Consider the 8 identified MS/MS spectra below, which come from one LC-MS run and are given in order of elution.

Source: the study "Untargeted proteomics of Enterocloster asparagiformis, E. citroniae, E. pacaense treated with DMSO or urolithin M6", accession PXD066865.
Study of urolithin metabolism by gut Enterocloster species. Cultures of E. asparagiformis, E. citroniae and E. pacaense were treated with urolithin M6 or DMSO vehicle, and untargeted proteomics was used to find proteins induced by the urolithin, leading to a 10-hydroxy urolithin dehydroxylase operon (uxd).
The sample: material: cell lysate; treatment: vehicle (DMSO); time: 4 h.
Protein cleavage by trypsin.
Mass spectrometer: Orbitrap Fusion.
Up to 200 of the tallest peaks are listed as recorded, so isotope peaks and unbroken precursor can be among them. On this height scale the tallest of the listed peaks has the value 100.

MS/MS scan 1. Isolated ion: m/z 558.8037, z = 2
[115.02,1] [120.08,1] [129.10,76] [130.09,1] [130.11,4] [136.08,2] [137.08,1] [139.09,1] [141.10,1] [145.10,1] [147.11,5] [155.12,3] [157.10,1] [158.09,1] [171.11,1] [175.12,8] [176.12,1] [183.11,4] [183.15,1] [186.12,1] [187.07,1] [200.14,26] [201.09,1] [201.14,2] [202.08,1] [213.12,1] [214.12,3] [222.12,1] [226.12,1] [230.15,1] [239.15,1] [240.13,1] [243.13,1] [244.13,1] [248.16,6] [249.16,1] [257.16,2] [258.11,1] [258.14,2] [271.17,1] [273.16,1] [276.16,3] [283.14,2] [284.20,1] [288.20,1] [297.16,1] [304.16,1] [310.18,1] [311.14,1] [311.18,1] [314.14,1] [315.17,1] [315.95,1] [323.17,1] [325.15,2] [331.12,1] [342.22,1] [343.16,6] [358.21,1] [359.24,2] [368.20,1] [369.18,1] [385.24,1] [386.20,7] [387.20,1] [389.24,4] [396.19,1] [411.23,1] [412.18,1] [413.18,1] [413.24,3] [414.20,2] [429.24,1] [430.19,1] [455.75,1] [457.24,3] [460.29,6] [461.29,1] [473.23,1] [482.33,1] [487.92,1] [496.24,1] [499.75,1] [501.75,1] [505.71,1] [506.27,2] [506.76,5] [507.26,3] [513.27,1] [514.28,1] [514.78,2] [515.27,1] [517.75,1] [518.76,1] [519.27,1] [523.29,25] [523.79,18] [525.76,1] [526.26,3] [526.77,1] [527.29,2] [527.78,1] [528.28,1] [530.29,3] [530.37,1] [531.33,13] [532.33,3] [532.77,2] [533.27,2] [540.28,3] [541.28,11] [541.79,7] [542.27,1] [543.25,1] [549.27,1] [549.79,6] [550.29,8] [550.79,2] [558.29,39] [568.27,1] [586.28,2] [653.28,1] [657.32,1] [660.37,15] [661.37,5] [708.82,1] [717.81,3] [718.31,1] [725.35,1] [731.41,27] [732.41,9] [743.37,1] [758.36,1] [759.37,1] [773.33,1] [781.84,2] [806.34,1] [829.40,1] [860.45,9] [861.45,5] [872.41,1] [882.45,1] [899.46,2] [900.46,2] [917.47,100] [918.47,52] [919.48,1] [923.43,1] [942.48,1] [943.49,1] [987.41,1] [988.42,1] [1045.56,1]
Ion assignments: 158.09: y1-NH3; 175.12: y1; 176.12: y1 iso1; 183.11: b2-NH3; 186.12: KG internal; 187.07: GE internal; 200.14: b2; 201.09: EA internal; 201.14: b2 iso1; 226.12: ATA-H2O internal; 239.15: b3-H2O; 240.13: b3-NH3; 244.13: ATA internal; 257.16: b3; 258.11: GEA internal; 271.17: y2-NH3; 288.20: y2; 297.16: KGE-H2O internal; 315.17: KGE internal; 342.22: y3-NH3; 358.21: a4; 359.24: y3; 368.20: b4-H2O; 369.18: b4-NH3; 386.20: b4; 387.20: b4 iso1; 457.24: b5; 460.29: y4; 514.28: y10-H2O^2+; 514.78: y10-NH3^2+; 523.29: y10^2+; 523.79: y10^2+ iso1; 531.33: y5; 532.33: y5 iso1; 549.79: p-H2O^2+; 550.29: p-NH3^2+; 558.29: a6; 568.27: b6-H2O; 586.28: b6; 657.32: b7; 660.37: y6; 661.37: y6 iso1; 731.41: y7; 732.41: y7 iso1; 758.36: b8; 759.37: b8 iso1; 860.45: y8; 861.45: y8 iso1; 899.46: y9-H2O; 900.46: y9-H2O iso1; 917.47: y9; 918.47: y9 iso1; 942.48: b10; 943.49: b10 iso1; 1045.56: y10
Best match: AKGEAEATAIR (very high, 99%)
Modifications: none | Formula: C46H81N15O17 | Precursor mass error: -0.6 ppm | Explained intensity: 65%

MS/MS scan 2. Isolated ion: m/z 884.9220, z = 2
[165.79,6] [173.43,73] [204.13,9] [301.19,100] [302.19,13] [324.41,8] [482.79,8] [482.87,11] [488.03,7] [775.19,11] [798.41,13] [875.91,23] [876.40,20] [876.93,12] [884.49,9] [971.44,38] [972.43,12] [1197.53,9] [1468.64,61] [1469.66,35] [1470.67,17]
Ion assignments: 204.13: y2; 301.19: y3; 302.19: y3 iso1; 798.41: y8; 875.91: p-H2O^2+; 876.40: p-NH3^2+; 971.44: b8; 972.43: b8 iso1; 1197.53: b10; 1468.64: b13; 1469.66: b13 iso1; 1470.67: b13 iso2
Best match: EVREQEAEPEAAEPGK (high, 90%)
Modifications: none | Formula: C73H117N21O30 | Precursor mass error: +1.1 ppm | Explained intensity: 71% | Taxon: Enterocloster citroniae

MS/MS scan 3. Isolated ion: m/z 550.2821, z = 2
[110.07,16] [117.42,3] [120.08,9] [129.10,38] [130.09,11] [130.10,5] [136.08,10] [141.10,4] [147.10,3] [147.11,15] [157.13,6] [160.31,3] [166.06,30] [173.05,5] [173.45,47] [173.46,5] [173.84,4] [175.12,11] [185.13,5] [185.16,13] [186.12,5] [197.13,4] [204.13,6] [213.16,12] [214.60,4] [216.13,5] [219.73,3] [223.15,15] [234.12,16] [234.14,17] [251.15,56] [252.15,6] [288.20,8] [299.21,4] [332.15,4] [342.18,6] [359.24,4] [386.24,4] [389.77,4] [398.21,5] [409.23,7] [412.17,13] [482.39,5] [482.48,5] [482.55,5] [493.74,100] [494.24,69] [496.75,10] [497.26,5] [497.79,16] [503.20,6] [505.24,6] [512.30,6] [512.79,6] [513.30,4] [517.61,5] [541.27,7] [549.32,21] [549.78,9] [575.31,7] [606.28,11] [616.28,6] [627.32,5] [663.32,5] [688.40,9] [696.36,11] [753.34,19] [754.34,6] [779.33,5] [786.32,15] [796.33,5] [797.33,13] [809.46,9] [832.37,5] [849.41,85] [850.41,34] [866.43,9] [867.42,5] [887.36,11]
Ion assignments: 110.07: H immonium; 129.10: y1-H2O; 130.09: y1-NH3; 147.11: y1; 216.13: y2-H2O; 223.15: a2; 234.14: y2; 251.15: b2; 252.15: b2 iso1; 342.18: LNN internal; 412.17: b3; 493.74: y8^2+; 494.24: y8^2+ iso1; 503.20: C[+58.0055]LNN internal; 541.27: p-H2O^2+; 575.31: y5; 688.40: y6; 753.34: b6; 754.34: b6 iso1; 849.41: y7; 850.41: y7 iso1; 866.43: b7
Best match: IHC[+58.0055]LNNISK (high, 90%)
Taxon: [Clostridium] asparagiforme

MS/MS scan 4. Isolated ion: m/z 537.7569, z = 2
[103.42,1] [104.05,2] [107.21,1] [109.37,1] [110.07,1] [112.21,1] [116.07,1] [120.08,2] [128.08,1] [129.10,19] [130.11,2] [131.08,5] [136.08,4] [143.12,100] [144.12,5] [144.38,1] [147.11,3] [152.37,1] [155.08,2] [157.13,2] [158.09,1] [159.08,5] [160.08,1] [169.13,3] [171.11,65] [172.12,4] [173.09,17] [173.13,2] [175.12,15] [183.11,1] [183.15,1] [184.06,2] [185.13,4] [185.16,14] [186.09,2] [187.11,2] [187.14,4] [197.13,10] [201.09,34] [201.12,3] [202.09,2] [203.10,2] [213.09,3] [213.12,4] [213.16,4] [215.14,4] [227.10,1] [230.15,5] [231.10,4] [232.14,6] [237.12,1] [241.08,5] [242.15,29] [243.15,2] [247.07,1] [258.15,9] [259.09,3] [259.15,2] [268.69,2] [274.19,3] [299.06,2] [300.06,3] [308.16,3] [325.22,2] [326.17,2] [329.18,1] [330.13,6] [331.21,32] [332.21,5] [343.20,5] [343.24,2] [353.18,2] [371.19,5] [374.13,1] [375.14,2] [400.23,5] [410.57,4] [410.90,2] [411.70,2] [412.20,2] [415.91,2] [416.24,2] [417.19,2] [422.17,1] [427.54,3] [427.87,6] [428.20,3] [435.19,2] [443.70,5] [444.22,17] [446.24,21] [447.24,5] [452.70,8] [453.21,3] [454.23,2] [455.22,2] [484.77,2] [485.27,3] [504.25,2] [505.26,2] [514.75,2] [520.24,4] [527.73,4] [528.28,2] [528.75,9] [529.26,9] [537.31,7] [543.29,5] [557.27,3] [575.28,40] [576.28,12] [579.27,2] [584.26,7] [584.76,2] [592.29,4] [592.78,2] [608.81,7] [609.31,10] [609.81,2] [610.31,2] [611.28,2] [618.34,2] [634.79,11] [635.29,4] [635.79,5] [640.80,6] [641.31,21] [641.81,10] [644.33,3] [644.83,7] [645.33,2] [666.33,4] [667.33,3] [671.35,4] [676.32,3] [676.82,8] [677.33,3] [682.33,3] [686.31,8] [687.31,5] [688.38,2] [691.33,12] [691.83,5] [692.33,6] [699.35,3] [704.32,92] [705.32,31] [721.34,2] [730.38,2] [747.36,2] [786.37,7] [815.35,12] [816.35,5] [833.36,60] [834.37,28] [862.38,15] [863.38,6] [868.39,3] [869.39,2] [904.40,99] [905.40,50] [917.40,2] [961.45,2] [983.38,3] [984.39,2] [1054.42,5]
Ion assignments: 143.12: a2; 144.12: a2 iso1; 157.13: LA-CO internal; 158.09: y1-NH3; 171.11: b2; 172.12: b2 iso1; 173.09: AE-CO internal; 175.12: y1; 185.13: LA internal; 201.09: AE internal; 202.09: AE internal iso1; 231.10: EE-CO internal; 241.08: EE-H2O internal; 242.15: b3; 243.15: b3 iso1; 259.09: EE internal; 274.19: y2; 330.13: AEE internal; 331.21: y3; 332.21: y3 iso1; 343.20: a4; 371.19: b4; 417.19: y7^2+; 443.70: y8-H2O^2+; 446.24: y4; 447.24: y4 iso1; 452.70: y8^2+; 453.21: y8^2+ iso1; 528.75: p-H2O^2+; 557.27: y5-H2O; 575.28: y5; 576.28: y5 iso1; 686.31: y6-H2O; 687.31: y6-H2O iso1; 704.32: y6; 705.32: y6 iso1; 815.35: y7-H2O; 816.35: y7-H2O iso1; 833.36: y7; 834.37: y7 iso1; 904.40: y8; 905.40: y8 iso1
Best match: GLAEEEDGVR (very high, 99%)
Modifications: none | Formula: C43H71N13O19 | Precursor mass error: +0.3 ppm | Explained intensity: 64%

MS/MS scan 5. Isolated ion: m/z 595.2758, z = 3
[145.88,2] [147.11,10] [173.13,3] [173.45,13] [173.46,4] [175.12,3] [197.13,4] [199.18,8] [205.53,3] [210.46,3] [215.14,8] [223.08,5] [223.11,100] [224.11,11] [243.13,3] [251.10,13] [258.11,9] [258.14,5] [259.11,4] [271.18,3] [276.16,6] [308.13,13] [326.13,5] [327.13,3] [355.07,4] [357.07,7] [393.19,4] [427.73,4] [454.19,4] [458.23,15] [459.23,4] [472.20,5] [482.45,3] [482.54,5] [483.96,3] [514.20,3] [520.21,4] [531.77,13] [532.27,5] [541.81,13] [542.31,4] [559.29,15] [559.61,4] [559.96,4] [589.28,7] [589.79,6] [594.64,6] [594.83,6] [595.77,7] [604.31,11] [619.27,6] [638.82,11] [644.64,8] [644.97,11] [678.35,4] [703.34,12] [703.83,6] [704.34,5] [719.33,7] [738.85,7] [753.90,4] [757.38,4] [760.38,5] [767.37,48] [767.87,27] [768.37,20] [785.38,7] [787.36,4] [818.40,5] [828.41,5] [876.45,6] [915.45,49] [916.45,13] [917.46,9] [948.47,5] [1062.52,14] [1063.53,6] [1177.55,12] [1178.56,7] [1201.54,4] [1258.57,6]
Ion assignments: 147.11: y1; 197.13: PV internal; 223.11: a2; 224.11: a2 iso1; 251.10: b2; 258.11: GAE internal; 258.14: y2-H2O; 276.16: y2; 308.13: b3; 458.23: y8^2+; 531.77: y9^2+; 532.27: y9^2+ iso1; 589.28: y10^2+; 604.31: y5; 638.82: y11^2+; 703.34: y12^2+; 703.83: y12^2+ iso1; 719.33: y6; 738.85: y13^2+; 767.37: y14^2+; 767.87: y14^2+ iso1; 768.37: y14^2+ iso2; 818.40: y7; 915.45: y8; 916.45: y8 iso1; 917.46: y8 iso2; 1062.52: y9; 1063.53: y9 iso1; 1177.55: y10; 1178.56: y10 iso1
Best match: SYGAEVDFPVDGRDEK (very high, 99%)
Modifications: none | Formula: C77H114N20O29 | Precursor mass error: -0.3 ppm | Explained intensity: 64% | Taxon: Enterocloster hominis

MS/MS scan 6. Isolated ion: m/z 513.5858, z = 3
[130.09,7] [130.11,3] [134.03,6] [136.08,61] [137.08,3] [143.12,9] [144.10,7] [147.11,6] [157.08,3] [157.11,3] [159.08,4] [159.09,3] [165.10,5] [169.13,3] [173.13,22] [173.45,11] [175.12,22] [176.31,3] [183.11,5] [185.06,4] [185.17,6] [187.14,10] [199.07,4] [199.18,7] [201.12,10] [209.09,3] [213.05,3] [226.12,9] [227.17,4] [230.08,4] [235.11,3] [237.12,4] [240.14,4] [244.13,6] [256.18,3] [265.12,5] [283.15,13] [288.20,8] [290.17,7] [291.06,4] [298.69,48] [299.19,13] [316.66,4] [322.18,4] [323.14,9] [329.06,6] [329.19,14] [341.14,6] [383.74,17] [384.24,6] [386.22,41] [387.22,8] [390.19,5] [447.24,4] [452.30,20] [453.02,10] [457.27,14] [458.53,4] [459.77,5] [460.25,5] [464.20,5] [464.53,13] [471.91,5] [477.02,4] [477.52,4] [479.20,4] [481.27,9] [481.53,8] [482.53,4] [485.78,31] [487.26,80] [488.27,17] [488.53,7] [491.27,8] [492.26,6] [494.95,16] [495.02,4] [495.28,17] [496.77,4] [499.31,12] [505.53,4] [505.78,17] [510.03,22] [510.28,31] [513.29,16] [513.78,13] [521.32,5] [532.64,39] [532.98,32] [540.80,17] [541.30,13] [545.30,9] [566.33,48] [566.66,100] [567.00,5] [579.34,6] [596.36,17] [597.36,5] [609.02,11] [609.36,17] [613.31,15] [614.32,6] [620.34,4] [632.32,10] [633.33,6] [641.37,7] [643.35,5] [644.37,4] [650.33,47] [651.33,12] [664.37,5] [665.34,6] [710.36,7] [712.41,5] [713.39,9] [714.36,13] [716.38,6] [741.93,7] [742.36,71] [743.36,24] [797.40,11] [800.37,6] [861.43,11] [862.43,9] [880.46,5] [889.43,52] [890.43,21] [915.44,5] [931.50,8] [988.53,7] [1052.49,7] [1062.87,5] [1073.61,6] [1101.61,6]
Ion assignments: 136.08: Y immonium; 137.08: Y immonium iso1; 157.11: y1-H2O; 165.10: y3^2+; 175.12: y1; 244.13: y5^2+; 256.18: b2; 316.66: y6-H2O^2+; 329.19: y3; 386.22: y4; 387.22: y4 iso1; 390.19: y7-H2O^2+; 452.30: b4; 487.26: y5; 488.27: y5 iso1; 613.31: b5; 614.32: b5 iso1; 632.32: y6-H2O; 633.33: y6-H2O iso1; 650.33: y6; 651.33: y6 iso1; 714.36: a6; 742.36: b6; 743.36: b6 iso1; 797.40: y7; 861.43: a7; 862.43: a7 iso1; 889.43: b7; 890.43: b7 iso1; 1052.49: b8
Best match: RVPVC[+58.0055]EFYTGPGR (high, 90%)
Taxon: [Clostridium] asparagiforme

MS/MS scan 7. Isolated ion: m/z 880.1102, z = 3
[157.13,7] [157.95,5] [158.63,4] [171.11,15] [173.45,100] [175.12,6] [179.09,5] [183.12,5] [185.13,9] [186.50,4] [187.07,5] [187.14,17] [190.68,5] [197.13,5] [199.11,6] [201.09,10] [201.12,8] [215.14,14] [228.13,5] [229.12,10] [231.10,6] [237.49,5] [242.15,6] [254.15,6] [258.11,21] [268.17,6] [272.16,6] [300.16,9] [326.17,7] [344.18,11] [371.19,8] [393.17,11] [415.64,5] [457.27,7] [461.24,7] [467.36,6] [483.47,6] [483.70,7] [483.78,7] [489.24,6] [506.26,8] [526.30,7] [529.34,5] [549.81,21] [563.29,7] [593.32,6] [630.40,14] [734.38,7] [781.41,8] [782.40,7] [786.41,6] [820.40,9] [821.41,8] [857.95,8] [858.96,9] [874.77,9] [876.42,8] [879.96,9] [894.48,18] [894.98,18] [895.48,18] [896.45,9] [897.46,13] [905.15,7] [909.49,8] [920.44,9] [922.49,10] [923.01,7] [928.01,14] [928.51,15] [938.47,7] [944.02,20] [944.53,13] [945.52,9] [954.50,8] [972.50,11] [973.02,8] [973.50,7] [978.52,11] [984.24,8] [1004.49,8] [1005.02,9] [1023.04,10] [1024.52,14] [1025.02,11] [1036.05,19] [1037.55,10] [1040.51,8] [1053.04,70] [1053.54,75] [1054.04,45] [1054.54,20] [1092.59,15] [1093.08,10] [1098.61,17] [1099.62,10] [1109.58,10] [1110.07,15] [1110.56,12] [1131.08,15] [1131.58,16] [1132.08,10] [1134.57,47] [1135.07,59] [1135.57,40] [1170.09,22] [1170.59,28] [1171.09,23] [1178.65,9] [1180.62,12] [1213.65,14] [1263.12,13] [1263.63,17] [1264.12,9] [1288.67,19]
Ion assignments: 171.11: b2; 175.12: y1; 258.11: GEA internal; 272.16: a3; 300.16: b3; 326.17: ELT-H2O internal; 344.18: ELT internal; 371.19: b4; 529.34: y5; 549.81: y10^2+; 593.32: y11^2+; 630.40: y6; 858.96: y15^2+; 894.48: y16^2+; 894.98: y16^2+ iso1; 895.48: y16^2+ iso2; 944.02: y17^2+; 1024.52: y18^2+; 1025.02: y18^2+ iso1; 1053.04: y19^2+; 1053.54: y19^2+ iso1; 1054.04: y19^2+ iso2; 1054.54: y19^2+ iso3; 1098.61: y10; 1099.62: y10 iso1; 1134.57: y20^2+; 1135.07: y20^2+ iso1; 1135.57: y20^2+ iso2; 1170.09: y21^2+; 1170.59: y21^2+ iso1; 1171.09: y21^2+ iso2; 1263.12: y23^2+; 1263.63: y23^2+ iso1
Best match: LGEAYGC[+58.0055]VAERVFSPEELTAALVR (high, 90%)
Taxon: Enterocloster citroniae

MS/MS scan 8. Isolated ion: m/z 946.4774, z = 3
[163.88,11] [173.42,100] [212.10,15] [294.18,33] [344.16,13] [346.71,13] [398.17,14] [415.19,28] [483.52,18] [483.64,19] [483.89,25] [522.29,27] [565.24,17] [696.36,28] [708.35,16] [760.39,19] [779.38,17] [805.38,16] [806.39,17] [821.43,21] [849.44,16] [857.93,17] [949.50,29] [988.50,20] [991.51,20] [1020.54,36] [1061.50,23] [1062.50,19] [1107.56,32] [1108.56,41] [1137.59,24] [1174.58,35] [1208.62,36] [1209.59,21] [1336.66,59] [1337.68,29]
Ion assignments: 294.18: y2; 344.16: b4; 398.17: b5-NH3; 415.19: b5; 522.29: y4; 696.36: b8; 821.43: y7; 949.50: y8; 1020.54: y9; 1061.50: b11; 1062.50: b11 iso1; 1107.56: y10; 1108.56: y10 iso1; 1174.58: b12; 1208.62: y11; 1336.66: y13
Best match: SQGAAPAISDYIIDVGATSAQEAVEVFK (high, 90%)
Modifications: none | Formula: C125H197N31O44 | Precursor mass error: -1.0 ppm | Explained intensity: 51% | Taxon: [Clostridium] asparagiforme